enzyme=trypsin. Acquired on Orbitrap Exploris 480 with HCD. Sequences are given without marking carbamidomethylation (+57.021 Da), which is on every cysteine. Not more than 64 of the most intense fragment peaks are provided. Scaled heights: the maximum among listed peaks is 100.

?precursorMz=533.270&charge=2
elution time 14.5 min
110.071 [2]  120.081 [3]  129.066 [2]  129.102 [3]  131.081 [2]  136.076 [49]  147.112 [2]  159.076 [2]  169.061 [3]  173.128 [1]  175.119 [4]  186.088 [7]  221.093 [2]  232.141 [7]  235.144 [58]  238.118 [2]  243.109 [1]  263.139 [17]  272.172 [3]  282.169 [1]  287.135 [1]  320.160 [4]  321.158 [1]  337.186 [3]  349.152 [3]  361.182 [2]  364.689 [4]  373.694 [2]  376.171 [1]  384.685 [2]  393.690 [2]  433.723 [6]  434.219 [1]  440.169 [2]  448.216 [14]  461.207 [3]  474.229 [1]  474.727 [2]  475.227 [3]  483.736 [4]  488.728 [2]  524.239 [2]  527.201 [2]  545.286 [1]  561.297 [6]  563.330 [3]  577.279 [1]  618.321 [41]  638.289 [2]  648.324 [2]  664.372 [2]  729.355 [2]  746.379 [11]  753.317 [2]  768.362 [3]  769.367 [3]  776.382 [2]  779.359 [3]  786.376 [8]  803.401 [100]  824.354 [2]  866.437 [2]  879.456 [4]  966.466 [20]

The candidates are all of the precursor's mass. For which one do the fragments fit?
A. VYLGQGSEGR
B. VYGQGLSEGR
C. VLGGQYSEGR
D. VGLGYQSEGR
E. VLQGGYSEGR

The answer is VYGQGLSEGR, option B.

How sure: confident, 99%
Marked peaks: 136.076 = imm Y, 175.119 = y1, 186.088 = GQ internal, 221.093 = YG internal, 232.141 = y2, 235.144 = a2, 243.109 = GQG internal, 263.139 = b2, 320.160 = b3, 349.152 = YGQ internal, 361.182 = y3, 364.689 = y7-18^2, 373.694 = y7^2, 393.690 = y8-17^2, 448.216 = b4, 474.727 = y9-18^2, 475.227 = y9-17^2, 483.736 = y9^2, 561.297 = y5, 618.321 = b6, 729.355 = y7-17, 746.379 = y7, 786.376 = y8-17, 803.401 = y8, 966.466 = y9